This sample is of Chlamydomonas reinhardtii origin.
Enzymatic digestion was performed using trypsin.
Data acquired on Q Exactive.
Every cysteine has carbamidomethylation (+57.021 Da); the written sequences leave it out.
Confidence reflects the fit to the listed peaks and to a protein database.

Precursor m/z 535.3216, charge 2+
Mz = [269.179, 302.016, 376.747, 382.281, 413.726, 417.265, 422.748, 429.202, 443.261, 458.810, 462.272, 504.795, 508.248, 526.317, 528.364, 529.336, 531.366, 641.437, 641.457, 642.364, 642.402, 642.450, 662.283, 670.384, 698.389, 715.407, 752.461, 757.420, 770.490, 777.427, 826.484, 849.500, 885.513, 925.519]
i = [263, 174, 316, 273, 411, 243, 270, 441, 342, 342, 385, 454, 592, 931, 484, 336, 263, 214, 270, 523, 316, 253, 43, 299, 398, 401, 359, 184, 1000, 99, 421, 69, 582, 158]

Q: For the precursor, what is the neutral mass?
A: 1068.629 Da [(m/z − 1.00728) × 2].

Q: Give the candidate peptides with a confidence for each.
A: ALDELRKPK, 0.99

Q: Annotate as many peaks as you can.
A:
| m/z | ion |
|---|---|
| 528.36 | y4 |
| 641.44 | y5 |
| 770.49 | y6 |
| 885.51 | y7 |
| 443.26 | y7(2+) |
| 429.20 | b4 |
| 698.39 | b6 |
| 826.48 | b7 |
| 462.27 | b8(2+) |
| 376.75 | y6-18(2+) |
| 526.32 | p-18(2+) |

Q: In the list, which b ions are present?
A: b4, b6, b7 and b8.

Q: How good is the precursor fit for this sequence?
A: Calc. m/z 535.3218, error -0.5 ppm.

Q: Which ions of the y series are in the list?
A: y4, y5, y6 and y7.

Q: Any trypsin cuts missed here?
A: 1, namely after R6.